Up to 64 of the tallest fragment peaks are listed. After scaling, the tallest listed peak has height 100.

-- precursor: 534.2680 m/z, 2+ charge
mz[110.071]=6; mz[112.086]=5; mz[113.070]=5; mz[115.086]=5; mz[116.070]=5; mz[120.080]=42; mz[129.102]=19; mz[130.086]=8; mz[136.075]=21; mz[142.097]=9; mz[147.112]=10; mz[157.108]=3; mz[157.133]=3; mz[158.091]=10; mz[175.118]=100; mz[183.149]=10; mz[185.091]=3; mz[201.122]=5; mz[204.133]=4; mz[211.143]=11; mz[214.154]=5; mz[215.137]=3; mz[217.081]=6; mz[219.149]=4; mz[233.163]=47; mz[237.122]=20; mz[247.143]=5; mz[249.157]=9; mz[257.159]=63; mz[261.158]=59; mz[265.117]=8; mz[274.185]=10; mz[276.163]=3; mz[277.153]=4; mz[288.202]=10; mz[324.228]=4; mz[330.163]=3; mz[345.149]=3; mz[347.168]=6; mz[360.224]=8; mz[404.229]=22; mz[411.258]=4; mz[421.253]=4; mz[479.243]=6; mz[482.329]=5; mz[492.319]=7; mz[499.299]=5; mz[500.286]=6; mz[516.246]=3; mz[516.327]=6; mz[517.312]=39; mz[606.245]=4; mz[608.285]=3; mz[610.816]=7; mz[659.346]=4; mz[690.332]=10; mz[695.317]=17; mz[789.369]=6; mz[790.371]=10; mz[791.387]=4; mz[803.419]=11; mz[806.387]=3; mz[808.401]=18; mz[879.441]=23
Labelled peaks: 175.118: y1 | 136.075: Imm-Y | 237.122: a2 | 803.419: y7 | 158.091: y1-NH3 | 288.202: y2 | 690.332: y6 | 265.117: b2 | 479.243: b4 | 112.086: Imm-R-NH3 | 608.285: b5 | 157.108: y1-H2O
Proposed sequence: TYLTEGDLR
Confidence in the match: secure
Other candidates: -
Modifications: none | Chemical formula: C46H74N12O17 | Monoisotopic mass: 1066.5295 Da | Cleavages seen: 6 of 8 | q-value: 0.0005 | Neutral mass: 1066.521 Da | Order not shown by the fragments: T1-Y2, G6-D7

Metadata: The proteins were cleaved with trypsin. Instrument and fragmentation method: Orbitrap Exploris 480, HCD.